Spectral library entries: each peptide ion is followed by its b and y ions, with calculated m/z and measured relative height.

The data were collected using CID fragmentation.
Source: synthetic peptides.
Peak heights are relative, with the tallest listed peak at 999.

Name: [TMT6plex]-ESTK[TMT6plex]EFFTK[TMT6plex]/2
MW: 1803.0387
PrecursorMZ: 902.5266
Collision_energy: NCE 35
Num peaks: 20
359.2128 20 b1
376.2757 170 y1
446.2448 20 b2
477.3234 40 y2
547.2925 10 b3
590.8344 20 b6^2
624.3918 999 y3
629.3840 40 y6^2
664.3685 20 b7^2
679.9078 20 y7^2
714.8924 120 b8^2
723.4238 220 y8^2
771.4603 140 y4
1033.5930 70 b5
1180.6614 30 b6
1257.7607 20 y6
1327.7299 50 b7
1358.8083 30 y7
1428.7775 50 b8
1445.8405 40 y8

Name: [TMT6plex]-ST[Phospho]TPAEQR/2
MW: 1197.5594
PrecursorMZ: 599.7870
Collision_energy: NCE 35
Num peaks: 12
175.1190 20 y1
303.1775 400 y2
317.2022 30 b1
432.2201 40 y3
441.6895 10 y7^2
498.2162 310 b2
503.2572 30 y4
701.3577 999 y6
767.3538 40 b5
882.3717 10 y7
896.3964 270 b6
1024.4550 40 b7

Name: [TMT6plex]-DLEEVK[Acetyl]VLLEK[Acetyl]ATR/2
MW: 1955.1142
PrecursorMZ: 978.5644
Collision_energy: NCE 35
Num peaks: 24
345.1971 280 b1
436.7636 60 y7^2
458.2812 390 b2
517.3093 460 y4
542.8080 150 b7^2
587.3238 490 b3
646.3519 90 y5
716.3664 779 b4
759.4359 360 y6
815.4348 559 b5
872.5200 869 y7
971.5884 180 y8
985.5403 270 b6
1084.6088 999 b7
1141.6940 709 y9
1197.6929 430 b8
1240.7623 739 y10
1310.7769 200 b9
1369.8049 649 y11
1439.8195 70 b10
1498.8475 490 y12
1611.9316 390 y13
1680.9622 160 b12
1782.0098 180 b13

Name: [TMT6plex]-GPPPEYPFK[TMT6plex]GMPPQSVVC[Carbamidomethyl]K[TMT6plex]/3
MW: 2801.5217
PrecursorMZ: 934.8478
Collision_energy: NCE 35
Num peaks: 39
287.1917 40 b1
376.2757 70 y1
384.2444 20 b2
481.2972 10 b3
523.7969 20 y7^2
536.3064 140 y2
572.3233 240 y8^2
635.3748 130 y3
707.3926 160 b5
734.4432 50 y4
736.4211 220 b9^2
764.9318 430 b10^2
821.4752 140 y5
830.4521 999 b11^2
844.9832 70 y11^2
870.4559 509 b6
878.9785 50 b12^2
918.5175 20 y12^2
949.5338 40 y6
967.5087 270 b7
991.5341 80 b14^2
1035.0502 60 b15^2
1046.5865 140 y7
1048.5754 220 y14^2
1084.5844 70 b16^2
1113.0968 20 y15^2
1114.5770 40 b8
1134.1185 120 b17^2
1143.6394 779 y8
1161.6232 120 y16^2
1210.1495 160 y17^2
1214.1339 50 b18^2
1258.6759 260 y18^2
1274.6798 40 y9
1331.7013 110 y10
1471.8350 20 b9
1528.8564 20 b10
1659.8969 110 b11
1933.0803 10 y13

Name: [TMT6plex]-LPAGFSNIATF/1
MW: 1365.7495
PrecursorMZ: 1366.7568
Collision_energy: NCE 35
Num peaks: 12
440.3070 10 b2
511.3441 90 b3
568.3656 80 b4
652.3301 40 y6
715.4340 200 b5
802.4661 140 b6
856.4199 10 y8
916.5090 759 b7
1024.5098 879 y10
1029.5930 999 b8
1100.6301 969 b9
1201.6779 799 b10

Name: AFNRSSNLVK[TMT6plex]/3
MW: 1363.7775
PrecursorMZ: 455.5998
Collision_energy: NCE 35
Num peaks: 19
219.1128 20 b2
238.1757 80 y2^2
294.7177 40 y3^2
351.7392 20 y4^2
376.2757 999 y1
389.1855 40 b7^2
395.2552 10 y5^2
438.7712 80 y6^2
445.7276 679 b8^2
475.3441 599 y2
489.2568 30 b4
495.2618 380 b9^2
516.8218 20 y7^2
573.8433 210 y8^2
576.2889 20 b5
588.4282 50 y3
663.3209 30 b6
777.3638 50 b7
890.4479 110 b8

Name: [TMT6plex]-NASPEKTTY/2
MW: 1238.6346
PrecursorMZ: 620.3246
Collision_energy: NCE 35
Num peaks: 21
182.0812 10 y1
283.1288 70 y2
344.2131 40 b1
384.1765 60 y3
413.2031 30 y7^2
415.2502 110 b2
428.7399 100 b6^2
448.7216 629 y8^2
479.2638 809 b7^2
502.2823 699 b3
512.2715 619 y4
529.7876 999 b8^2
599.3350 549 b4
641.3141 10 y5
728.3776 789 b5
738.3668 90 y6
825.3989 30 y7
856.4726 899 b6
896.4360 50 y8
957.5203 60 b7
1058.5680 10 b8

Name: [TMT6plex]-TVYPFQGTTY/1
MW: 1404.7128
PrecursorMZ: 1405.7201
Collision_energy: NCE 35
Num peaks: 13
430.2863 180 b2
569.2566 40 y5
593.3496 999 b3
690.4024 60 b4
716.3250 20 y6
813.3777 609 y7
837.4708 380 b5
965.5294 829 b6
976.4411 549 y8
1022.5508 320 b7
1075.5095 50 y9
1123.5985 569 b8
1224.6462 679 b9

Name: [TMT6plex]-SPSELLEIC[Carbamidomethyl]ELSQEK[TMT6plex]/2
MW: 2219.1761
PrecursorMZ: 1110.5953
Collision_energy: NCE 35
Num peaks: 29
317.2022 40 b1
376.2757 240 y1
501.2870 40 b3
505.3183 180 y2
630.3297 460 b4
633.3769 140 y3
720.4089 440 y4
743.4137 509 b5
833.4930 390 y5
856.4977 400 b6
903.9714 60 y13^2
952.4979 140 y14^2
962.5356 240 y6
985.5403 999 b7
1098.6244 210 b8
1122.5663 539 y7
1235.6503 619 y8
1258.6550 150 b9
1364.6929 500 y9
1387.6976 260 b10
1477.7770 390 y10
1500.7817 240 b11
1587.8137 80 b12
1590.8611 210 y11
1715.8723 70 b13
1719.9036 30 y12
1806.9357 30 y13
1844.9149 170 b14
1903.9884 300 y14

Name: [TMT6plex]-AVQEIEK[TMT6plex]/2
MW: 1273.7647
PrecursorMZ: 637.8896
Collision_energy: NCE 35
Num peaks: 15
301.2073 559 b1
374.2261 20 y4^2
376.2757 939 y1
400.2757 529 b2
438.2554 20 y5^2
487.7896 50 y6^2
505.3183 579 y2
528.3343 559 b3
618.4024 999 y3
657.3769 709 b4
747.4450 370 y4
770.4610 450 b5
875.5035 579 y5
899.5035 619 b6
974.5720 559 y6

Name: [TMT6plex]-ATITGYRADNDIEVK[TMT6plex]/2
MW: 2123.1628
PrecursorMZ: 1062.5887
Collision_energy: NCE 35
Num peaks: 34
376.2757 536 y1
402.2550 62 b2
475.3441 639 y2
515.3391 51 b3
604.3867 185 y3
616.3867 93 b4
646.8434 21 b10^2
673.4082 41 b5
704.3569 258 b11^2
717.4708 999 y4
726.3882 31 y10^2
754.8990 93 y11^2
760.8990 82 b12^2
825.4202 587 b13^2
832.4977 93 y5
836.4716 82 b6
861.9648 21 y13^2
874.9545 206 b14^2
912.4886 41 y14^2
946.5406 876 y6
992.5726 113 b7
1132.6047 124 y8
1178.6367 958 b9
1288.7058 41 y9
1292.6797 62 b10
1407.7065 927 b11
1451.7692 31 y10
1508.7906 62 y11
1520.7906 103 b12
1609.8383 21 y12
1649.8333 319 b13
1722.9224 31 y13
1748.9016 206 b14
1823.9701 31 y14

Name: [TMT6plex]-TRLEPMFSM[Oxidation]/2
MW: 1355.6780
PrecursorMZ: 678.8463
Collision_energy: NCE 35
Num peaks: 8
479.2731 143 b6^2
552.8073 285 b7^2
596.3233 999 b8^2
600.4031 143 b3
628.2469 571 y5
729.4457 714 b4
957.5389 143 b6
1104.6073 285 b7

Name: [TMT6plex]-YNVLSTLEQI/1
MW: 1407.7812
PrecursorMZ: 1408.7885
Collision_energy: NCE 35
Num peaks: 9
393.2336 20 b1
507.2765 190 b2
606.3448 310 b3
719.4290 430 b4
806.4610 290 b5
907.5087 360 b6
1020.5927 470 b7
1149.6353 959 b8
1277.6938 999 b9

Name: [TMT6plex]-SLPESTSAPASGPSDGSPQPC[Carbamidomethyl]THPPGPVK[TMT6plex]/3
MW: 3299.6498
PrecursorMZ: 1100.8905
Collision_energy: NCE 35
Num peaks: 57
317.2022 20 b1
363.7392 10 y5^2
376.2757 160 y1
412.2656 210 y6^2
430.2863 120 b2
475.3441 20 y2
527.3391 20 b3
531.3189 40 y8^2
572.3969 80 y3
611.3342 30 y9^2
629.4184 270 y4
656.3817 90 b4
659.8606 380 y10^2
723.8899 10 y11^2
726.4711 240 y5
743.4137 190 b5
772.4163 360 y12^2
815.9323 70 y13^2
823.5239 999 y6
844.4614 819 b6
901.9565 60 y15^2
931.4934 130 b7
945.4725 90 y16^2
960.5828 230 y7
993.9989 60 y17^2
1002.5305 340 b8
1022.5096 180 y18^2
1061.6305 120 y8
1066.0256 310 y19^2
1150.0706 480 y21^2
1170.6204 100 b10
1185.5891 100 y22^2
1221.6611 50 y9
1229.1051 50 y23^2
1239.5739 240 b23^2
1257.6525 100 b11
1279.6290 20 y24^2
1288.1002 60 b24^2
1314.6738 90 b12
1318.7139 180 y10
1336.6266 30 b25^2
1387.6663 20 y26^2
1411.7267 20 b13
1413.6637 60 b27^2
1446.7725 20 y11
1463.1980 100 b28^2
1492.7347 20 y28^2
1498.7587 20 b14
1543.8252 70 y12
1613.7856 220 b15
1630.8573 20 y13
1670.8071 20 b16
1687.8788 40 y14
1757.8391 70 b17
1802.9056 20 y15
1982.9504 40 b19
1986.9905 20 y17